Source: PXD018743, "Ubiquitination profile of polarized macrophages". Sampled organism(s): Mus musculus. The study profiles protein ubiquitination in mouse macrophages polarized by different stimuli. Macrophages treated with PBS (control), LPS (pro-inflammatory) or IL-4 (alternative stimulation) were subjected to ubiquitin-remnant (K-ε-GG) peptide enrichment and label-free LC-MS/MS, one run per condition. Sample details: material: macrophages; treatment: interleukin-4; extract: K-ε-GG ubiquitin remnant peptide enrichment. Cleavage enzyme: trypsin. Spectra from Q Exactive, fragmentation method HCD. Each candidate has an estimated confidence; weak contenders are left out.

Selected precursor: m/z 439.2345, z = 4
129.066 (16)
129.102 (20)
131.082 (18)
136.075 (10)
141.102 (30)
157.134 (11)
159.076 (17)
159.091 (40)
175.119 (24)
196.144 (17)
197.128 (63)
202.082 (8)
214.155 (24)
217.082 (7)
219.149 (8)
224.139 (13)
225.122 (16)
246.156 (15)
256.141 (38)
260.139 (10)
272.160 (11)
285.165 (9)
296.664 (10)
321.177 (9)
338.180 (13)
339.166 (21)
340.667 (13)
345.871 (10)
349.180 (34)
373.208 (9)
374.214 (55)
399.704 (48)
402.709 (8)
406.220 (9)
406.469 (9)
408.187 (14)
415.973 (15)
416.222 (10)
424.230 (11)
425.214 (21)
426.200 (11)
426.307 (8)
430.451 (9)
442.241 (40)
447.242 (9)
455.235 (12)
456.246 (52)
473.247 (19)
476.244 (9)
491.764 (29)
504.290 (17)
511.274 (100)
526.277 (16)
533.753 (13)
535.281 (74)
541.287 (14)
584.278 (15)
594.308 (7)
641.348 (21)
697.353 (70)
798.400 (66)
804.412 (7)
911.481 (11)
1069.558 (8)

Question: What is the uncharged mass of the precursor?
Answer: Take the m/z, subtract 1.00728, multiply what remains by 4, and you get 1752.909 Da.

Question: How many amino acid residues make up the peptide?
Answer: It has 14 residues.

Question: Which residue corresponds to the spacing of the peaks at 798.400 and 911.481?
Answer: Here the gap is 113.081, a match for leucine or isoleucine (L/I) with its residue mass of 113.084.

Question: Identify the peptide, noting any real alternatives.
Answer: QINSK(gg)SALTWHQAR
Match probability: 99%
Also possible: n/a

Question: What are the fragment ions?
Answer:
- y1, 175.119
- y2, 246.156
- y3, 374.214
- y4, 511.274
- y4^2, 256.141
- y5, 697.353
- y5^2, 349.180
- y6, 798.400
- y6^2, 399.704
- y7, 911.481
- y7^2, 456.246
- y8^2, 491.764
- y9, 1069.558
- y9^2, 535.281
- y5-NH3^2, 340.667
- y7-H2O^2, 447.242
- y9-H2O^2, 526.277
- b2-H2O, 224.139
- b2-NH3, 225.122
- b3-H2O, 338.180
- b3-NH3, 339.166
- b4-H2O, 425.214
- b4-NH3, 426.200
- a2, 214.155
- SA-CO internal, 131.082
- SA internal, 159.076
- NS internal, 202.082
- SAL internal, 272.160
- SALT internal, 373.208
- imm W, 159.091

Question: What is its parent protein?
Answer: Macrophage mannose receptor 1 (Mrc1, Q61830), residues 231 to 244.

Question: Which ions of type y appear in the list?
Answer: y1, y2, y3, y4, y5, y6, y7, y8 and y9.

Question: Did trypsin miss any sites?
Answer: None present.

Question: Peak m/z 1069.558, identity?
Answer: You are looking at y9 at m/z 1069.558, which corresponds to the last 9 residues (SALTWHQAR), charge 1+.